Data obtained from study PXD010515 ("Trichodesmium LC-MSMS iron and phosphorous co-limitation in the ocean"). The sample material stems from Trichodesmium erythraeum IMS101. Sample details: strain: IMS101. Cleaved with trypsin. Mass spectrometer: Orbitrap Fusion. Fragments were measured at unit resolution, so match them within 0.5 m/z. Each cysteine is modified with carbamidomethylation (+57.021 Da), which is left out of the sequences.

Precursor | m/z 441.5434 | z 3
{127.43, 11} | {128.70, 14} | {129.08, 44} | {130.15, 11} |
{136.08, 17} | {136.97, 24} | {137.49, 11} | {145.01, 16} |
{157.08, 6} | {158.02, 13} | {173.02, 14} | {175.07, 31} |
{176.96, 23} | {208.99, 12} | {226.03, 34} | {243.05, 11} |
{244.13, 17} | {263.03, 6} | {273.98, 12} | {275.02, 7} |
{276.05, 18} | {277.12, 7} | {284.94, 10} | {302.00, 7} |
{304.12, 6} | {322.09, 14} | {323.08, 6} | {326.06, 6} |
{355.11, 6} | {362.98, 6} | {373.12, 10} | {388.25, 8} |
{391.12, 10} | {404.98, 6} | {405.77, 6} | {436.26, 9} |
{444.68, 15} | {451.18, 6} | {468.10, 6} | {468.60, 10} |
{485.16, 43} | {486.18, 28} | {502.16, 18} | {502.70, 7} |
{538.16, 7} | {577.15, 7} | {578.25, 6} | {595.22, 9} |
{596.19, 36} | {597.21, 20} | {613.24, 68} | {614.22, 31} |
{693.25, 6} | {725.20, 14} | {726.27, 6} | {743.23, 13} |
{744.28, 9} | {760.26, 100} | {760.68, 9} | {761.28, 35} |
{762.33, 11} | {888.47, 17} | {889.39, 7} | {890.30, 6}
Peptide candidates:
1. DGFDKFQYFR: 99%
Formula: C63H83N15O17; Share of listed intensity explained: 48%; Backbone bonds with an ion: 8 of 9; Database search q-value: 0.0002; Protein: Isoleucine--tRNA ligase (ileS, Q10YK7); Position in protein: 720-729
Interpreted peaks: 136.08 immonium Y, 145.01 a2, 157.08 y1-H2O, 158.02 y1-NH3, 173.02 b2, 175.07 y1, 243.05 y3++, 302.00 b3-H2O, 304.12 y2-H2O, 322.09 y2, 444.68 y6++, 468.10 y3-NH3, 485.16 y3, 502.16 y7++, 595.22 y4-H2O or y9-H2O++, 596.19 y4-NH3, 613.24 y4, 614.22 y4 13C, 693.25 b6-NH3, 760.26 y5, 888.47 y6, 889.39 y6 13C